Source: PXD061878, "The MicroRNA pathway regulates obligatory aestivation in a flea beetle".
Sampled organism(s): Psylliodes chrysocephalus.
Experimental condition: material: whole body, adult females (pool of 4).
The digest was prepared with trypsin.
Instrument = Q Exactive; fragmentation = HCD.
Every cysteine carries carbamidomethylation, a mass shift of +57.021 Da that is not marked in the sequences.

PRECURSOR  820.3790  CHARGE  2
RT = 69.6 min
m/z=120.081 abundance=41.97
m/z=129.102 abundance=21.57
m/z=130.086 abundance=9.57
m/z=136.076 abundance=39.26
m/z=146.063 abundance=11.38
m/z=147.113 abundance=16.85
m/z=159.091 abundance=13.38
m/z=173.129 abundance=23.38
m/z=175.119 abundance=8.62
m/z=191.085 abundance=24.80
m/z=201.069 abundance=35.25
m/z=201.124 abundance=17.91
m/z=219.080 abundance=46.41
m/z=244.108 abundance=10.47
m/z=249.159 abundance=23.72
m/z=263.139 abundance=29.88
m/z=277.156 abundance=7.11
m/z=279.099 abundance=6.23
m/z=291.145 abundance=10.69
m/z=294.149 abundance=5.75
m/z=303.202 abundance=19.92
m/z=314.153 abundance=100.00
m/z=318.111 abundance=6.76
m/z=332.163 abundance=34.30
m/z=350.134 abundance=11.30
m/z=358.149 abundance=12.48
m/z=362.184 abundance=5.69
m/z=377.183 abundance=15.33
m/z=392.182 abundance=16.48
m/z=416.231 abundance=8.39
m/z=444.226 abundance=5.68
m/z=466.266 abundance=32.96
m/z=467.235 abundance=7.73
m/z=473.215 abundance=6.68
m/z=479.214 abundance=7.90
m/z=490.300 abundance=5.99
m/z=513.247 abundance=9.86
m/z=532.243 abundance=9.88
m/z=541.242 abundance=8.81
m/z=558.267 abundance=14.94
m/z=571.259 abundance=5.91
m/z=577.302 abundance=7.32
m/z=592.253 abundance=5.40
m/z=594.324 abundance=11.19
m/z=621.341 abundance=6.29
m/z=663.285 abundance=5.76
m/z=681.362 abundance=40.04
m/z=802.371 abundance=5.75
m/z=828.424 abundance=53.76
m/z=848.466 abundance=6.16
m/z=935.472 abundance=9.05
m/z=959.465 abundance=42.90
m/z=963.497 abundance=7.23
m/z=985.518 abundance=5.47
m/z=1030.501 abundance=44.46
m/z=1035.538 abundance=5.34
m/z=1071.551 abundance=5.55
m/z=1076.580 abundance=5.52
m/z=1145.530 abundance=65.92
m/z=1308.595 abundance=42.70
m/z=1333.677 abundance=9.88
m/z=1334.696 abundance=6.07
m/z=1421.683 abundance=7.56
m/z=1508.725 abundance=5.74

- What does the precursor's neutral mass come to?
  Computed: 1638.743 Da. Method: (m/z − 1.00728) × 2.

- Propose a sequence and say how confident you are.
  MSLYDAMFSQYGVK
Confidence: confident, 99%

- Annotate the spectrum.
  imm(F) 120.081
y1-18 129.102
y1-17 130.086
imm(Y) 136.076
y1 147.113
int. SL-28 173.129
a2 191.085
b2-18 201.069
int. SL 201.124
b2 219.080
int. LY-28 249.159
int. LY 277.156
int. YD 279.099
y3 303.202
b3-18 314.153
int. DAM 318.111
b3 332.163
int. YDA 350.134
int. LYD 392.182
y4 466.266
int. SLYD 479.214
y5-17 577.302
y5 594.324
b6-18 663.285
y6 681.362
y7 828.424
y8 959.465
y9 1030.501
y10 1145.530
y11 1308.595
y12 1421.683

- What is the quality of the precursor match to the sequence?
  theoretical_mz=820.3784; error=+0.8 ppm.

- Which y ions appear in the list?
  y1, y3, y4, y5, y6, y7, y8, y9, y10, y11 and y12.

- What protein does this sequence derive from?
  Uncharacterized protein (PSYICH_LOCUS665, A0A9P0CKB1), residues 162 to 175.

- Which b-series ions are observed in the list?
  b2 and b3.